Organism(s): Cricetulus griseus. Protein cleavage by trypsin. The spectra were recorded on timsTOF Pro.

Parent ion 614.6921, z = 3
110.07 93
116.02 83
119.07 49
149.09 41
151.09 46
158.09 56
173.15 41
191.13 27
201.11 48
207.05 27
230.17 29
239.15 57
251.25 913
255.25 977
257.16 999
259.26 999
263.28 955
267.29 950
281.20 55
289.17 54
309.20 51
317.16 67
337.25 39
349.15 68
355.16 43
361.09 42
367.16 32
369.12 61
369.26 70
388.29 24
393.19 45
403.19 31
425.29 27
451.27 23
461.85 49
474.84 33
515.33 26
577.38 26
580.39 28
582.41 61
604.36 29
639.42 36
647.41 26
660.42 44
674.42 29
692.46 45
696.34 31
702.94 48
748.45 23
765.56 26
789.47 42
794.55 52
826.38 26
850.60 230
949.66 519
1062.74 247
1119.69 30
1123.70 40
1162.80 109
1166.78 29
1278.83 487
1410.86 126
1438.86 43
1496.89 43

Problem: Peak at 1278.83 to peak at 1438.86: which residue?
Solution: Here the gap is 160.03, a match for cysteine (C) with carbamidomethylation with its residue mass of 160.03.

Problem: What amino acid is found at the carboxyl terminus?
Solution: Residue: serine (S).

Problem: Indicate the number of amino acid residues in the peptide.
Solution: 11 amino acid residues.

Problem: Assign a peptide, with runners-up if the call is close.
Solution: (+304.21)-K(+304.21)IVITDC(+57.02)GQLS 99%

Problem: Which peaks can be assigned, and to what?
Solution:
369.26: b1++
850.60: b2+
949.66: b3+
1062.74: b4+
582.41: b5++
1278.83: b6+
1438.86: b7+
748.45: b8++
1410.86: a7+

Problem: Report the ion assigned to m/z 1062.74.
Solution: Ion: b4+. m/z: 1062.74. Corresponds to the first 4 residues (KIVI), charge 1+.

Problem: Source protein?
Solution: Peptidyl-prolyl cis-trans isomerase (Ppif, G3HHA7), residues 196 to 206.

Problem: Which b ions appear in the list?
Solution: b1, b2, b3, b4, b5, b6, b7 and b8.

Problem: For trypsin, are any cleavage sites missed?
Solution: Yes, 1; the enzyme did not cut after K1.